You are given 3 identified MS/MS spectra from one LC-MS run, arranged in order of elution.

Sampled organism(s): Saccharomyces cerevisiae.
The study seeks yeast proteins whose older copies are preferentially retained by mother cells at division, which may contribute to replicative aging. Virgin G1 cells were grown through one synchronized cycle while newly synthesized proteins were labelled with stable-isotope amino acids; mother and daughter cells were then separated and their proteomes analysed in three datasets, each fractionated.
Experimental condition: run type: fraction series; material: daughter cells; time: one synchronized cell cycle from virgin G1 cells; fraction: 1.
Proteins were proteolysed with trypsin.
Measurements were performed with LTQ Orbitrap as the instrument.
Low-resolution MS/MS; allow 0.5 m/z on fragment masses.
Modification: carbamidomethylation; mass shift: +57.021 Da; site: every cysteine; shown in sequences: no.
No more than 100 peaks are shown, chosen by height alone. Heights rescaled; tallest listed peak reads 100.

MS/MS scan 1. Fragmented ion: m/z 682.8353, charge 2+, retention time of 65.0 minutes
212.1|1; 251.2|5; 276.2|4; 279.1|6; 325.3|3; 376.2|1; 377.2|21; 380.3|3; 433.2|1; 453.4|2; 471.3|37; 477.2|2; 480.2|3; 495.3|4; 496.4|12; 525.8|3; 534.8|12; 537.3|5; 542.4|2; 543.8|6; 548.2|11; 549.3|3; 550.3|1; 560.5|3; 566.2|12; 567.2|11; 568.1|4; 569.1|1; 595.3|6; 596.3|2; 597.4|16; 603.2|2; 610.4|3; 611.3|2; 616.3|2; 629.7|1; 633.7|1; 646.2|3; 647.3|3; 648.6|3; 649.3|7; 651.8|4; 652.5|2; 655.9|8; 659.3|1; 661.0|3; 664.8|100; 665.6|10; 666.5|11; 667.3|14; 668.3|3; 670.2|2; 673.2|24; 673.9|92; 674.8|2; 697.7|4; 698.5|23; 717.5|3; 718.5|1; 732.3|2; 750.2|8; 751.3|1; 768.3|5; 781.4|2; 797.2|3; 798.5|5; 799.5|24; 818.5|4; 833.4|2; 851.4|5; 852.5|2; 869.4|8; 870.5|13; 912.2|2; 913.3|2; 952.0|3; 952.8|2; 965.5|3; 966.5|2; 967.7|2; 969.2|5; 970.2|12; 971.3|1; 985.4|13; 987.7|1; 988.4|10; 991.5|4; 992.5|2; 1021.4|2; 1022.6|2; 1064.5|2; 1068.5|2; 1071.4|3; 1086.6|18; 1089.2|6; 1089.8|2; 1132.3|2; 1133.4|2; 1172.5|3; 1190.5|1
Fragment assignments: 496.4: y4; 597.4: y5; 698.5: y6; 799.5: y7; 870.5: y8; 985.4: y9; 1086.6: y10; 543.8: y10 2+; 279.1: b2; 380.3: b3; 495.3: b4; 566.2: b5; 667.3: b6; 768.3: b7; 869.4: b8; 781.4: y7-H2O; 1068.5: y10-H2O; 534.8: y10-H2O 2+; 548.2: b5-H2O; 649.3: b6-H2O; 851.4: b8-H2O; 251.2: a2; 673.9: precursor-H2O 2+; 549.3: b5-H2O isotope; 668.3: b6 isotope
Potential peptides:
1. DYTDATTTLTTR[Label:13C(6)] (almost certain, 99%)

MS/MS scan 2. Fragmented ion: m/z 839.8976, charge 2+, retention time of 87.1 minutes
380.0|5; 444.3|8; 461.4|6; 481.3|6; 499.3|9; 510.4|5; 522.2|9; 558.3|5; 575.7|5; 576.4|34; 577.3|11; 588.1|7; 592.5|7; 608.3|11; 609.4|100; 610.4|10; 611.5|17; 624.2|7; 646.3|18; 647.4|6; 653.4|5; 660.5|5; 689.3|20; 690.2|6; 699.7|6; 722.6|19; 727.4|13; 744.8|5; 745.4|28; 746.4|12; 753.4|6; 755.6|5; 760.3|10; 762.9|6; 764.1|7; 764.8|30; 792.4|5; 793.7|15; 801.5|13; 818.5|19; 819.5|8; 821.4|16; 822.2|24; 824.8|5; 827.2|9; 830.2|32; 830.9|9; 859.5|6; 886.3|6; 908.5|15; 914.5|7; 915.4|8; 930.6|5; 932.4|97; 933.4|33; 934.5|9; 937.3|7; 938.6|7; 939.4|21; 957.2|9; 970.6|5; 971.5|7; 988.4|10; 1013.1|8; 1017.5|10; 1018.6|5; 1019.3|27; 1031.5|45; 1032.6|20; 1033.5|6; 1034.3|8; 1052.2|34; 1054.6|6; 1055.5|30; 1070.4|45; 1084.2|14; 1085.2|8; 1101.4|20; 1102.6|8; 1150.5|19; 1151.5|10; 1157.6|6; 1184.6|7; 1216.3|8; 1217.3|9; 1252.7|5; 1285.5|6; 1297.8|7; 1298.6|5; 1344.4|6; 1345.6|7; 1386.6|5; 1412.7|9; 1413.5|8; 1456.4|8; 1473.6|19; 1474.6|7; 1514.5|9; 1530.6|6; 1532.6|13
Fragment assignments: 522.2: y4; 609.4: y5; 722.6: y6; 908.5: y8; 1055.5: y9; 1184.6: y10; 1386.6: y12; 624.2: b5; 886.3: b7; 1070.4: b9; 1157.6: b10; 1285.5: b11; 1413.5: b12; 753.4: b6-H2O; 939.4: b8-H2O; 380.0: a3; 830.9: precursor-H2O 2+; 610.4: y5 isotope
Potential peptides:
1. EYDSEFDAISQQLK[Label:13C(6)] (almost certain, 99%)

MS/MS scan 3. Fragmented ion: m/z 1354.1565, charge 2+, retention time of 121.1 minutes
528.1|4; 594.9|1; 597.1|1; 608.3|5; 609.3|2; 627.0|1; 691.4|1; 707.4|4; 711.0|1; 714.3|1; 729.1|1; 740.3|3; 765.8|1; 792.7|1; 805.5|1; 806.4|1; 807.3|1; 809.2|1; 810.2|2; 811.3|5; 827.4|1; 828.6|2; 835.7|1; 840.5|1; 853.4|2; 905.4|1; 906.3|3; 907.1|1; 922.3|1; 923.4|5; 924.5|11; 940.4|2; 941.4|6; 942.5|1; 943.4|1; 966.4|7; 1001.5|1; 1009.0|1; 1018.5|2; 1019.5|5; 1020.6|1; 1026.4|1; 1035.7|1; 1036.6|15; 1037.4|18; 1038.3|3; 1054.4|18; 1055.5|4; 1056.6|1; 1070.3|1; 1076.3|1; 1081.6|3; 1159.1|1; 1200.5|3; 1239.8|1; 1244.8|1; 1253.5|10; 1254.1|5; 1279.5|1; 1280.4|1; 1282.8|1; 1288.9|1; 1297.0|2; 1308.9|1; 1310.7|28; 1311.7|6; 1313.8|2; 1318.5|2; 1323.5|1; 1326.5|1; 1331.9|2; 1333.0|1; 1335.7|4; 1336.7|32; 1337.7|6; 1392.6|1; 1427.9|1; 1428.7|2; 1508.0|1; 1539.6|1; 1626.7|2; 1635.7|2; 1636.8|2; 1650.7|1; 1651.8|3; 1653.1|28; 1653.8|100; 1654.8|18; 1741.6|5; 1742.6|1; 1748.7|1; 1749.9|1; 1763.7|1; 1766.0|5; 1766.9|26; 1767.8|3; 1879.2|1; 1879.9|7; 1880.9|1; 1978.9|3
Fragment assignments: 1200.5: y10; 1313.8: y11; 1428.7: y12; 1653.8: y14; 1766.9: y15; 1879.9: y16; 1978.9: y17; 1253.5: y22 2+; 941.4: b9; 1054.4: b10; 1635.7: y14-H2O; 811.3: b8-NH3; 923.4: b9-H2O; 924.5: b9-NH3; 1036.6: b10-H2O; 1037.4: b10-NH3; 942.5: b9 isotope; 1038.3: b10-NH3 isotope; 1055.5: b10 isotope; 1654.8: y14 isotope; 1767.8: y15 isotope; 1880.9: y16 isotope
Potential peptides:
1. NSPAEDDVIIPQDILDCVVTNSMR[Label:13C(6)] (highly likely, 90%)